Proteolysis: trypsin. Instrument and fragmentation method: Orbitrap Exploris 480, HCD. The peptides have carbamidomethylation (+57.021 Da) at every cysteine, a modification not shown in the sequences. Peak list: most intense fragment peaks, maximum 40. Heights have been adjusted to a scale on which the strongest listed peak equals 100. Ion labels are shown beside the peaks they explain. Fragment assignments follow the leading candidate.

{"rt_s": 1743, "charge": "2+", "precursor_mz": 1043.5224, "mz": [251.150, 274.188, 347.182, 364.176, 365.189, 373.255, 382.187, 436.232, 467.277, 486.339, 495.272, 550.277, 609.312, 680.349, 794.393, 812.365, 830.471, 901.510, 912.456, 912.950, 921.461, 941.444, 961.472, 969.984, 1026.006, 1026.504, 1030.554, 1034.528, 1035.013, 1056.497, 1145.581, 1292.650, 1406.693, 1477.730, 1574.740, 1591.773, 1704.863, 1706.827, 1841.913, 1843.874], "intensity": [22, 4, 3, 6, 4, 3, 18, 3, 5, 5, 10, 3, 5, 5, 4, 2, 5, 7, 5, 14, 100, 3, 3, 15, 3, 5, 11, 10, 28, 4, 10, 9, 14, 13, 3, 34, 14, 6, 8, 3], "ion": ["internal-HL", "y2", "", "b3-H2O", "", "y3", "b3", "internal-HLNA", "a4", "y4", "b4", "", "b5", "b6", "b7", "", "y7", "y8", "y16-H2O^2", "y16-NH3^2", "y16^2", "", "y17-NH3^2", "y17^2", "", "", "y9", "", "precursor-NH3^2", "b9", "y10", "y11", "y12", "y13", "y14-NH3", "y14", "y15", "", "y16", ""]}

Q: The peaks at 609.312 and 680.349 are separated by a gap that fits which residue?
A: The residue mass of alanine (A) is 71.037, which matches the gap of 71.037.

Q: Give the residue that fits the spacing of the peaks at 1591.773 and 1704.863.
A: Measured gap 113.090 versus residue mass 113.084: a match to leucine or isoleucine (L/I).

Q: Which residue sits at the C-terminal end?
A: Arginine (R)

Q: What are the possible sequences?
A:
1) FPHLNANFDEASQELVVR | 99%